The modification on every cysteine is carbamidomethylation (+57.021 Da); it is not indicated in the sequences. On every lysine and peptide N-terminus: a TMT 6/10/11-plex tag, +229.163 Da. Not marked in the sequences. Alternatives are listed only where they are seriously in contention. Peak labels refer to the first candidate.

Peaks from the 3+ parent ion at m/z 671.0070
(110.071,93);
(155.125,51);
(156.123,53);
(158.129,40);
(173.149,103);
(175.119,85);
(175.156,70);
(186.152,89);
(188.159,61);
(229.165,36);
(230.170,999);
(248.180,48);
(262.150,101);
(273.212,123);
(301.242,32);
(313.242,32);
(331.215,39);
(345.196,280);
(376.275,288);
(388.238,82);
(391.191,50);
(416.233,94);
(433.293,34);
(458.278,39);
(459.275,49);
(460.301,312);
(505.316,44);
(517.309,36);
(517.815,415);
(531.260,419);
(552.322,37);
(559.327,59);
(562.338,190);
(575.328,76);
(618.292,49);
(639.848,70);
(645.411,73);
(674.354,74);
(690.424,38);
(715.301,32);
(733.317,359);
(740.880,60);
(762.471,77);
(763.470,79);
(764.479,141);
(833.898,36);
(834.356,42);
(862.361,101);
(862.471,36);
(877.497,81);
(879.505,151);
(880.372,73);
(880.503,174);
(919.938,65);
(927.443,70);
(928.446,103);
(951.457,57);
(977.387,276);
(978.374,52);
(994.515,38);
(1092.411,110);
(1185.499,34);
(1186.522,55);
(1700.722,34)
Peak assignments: 230.17 (cleaved tag); 345.20 (b1); 376.28 (y1); 388.24 (a2); 416.23 (b2); 460.30 (y4^2); 505.32 (y2); 517.82 (y5^2); 531.26 (b3); 562.34 (y3); 575.33 (y6^2); 618.29 (b4); 639.85 (y7^2); 715.30 (b5-18); 733.32 (b5); 740.88 (y9^2); 862.36 (b6); 977.39 (b7); 1092.41 (b8)
Sequence: DADSDEN[+0.9840]DKGEK
Match confidence: 99%
Molecular formula: C74[13C]12H138N17[15N]3O34; Cleavages seen: 11 of 11; Protein match: Pumilio homolog 1 (PUM1, Q14671); Protein's organism: Homo sapiens; Stretches of unproven order: none

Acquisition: Sample origin: Homo sapiens. Recorded for this sample: strain: KKU-055; material: biliary tract cancer cells; extract: whole proteome. The digestion used trypsin. Instrument of acquisition: Q Exactive.